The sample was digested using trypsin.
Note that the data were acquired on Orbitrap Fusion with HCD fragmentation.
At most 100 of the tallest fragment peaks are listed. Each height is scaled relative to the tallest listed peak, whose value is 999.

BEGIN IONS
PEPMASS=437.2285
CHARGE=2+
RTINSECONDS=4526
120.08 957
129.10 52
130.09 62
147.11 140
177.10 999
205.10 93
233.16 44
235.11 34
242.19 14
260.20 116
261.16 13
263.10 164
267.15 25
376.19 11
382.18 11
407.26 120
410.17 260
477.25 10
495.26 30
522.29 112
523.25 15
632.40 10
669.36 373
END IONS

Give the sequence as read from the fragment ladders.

At charge 2+, a precursor m/z of 437.2285 gives a neutral mass of 872.442 Da.

In the y series, reading runs from the C-terminus and begins at water plus a proton (19.018):
y1 147.11: +128.09 = K
y2 260.20: +113.09 = L/I
y3 407.26: +147.06 = F
y4 522.29: +115.03 = D
y5 669.36: +147.07 = F
Whole peptide (MH+) minus the last y ion: 204.09 = a gap that fits F + G (order open)

Together the steps give [204.09 Da]FDFLK, with each open stretch written as its mass. L = Leu or Ile.

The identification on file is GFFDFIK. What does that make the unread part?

Gap 204.09 -> GF (204.090)
The peptide's calculated mass is 872.443 Da.

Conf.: 99%
Fragment matches: [(120.08, "imm. F"), (129.10, "y1-18"), (130.09, "y1-17"), (147.11, "y1"), (177.10, "a2"), (205.10, "b2"), (233.16, "int(FI-28)"), (235.11, "int(FD-28)"), (242.19, "y2-18"), (260.20, "y2"), (261.16, "int(FI)"), (263.10, "int(FD)"), (376.19, "int(DFI)"), (407.26, "y3"), (410.17, "int(FFD)"), (522.29, "y4"), (523.25, "int(FDFI)"), (669.36, "y5")]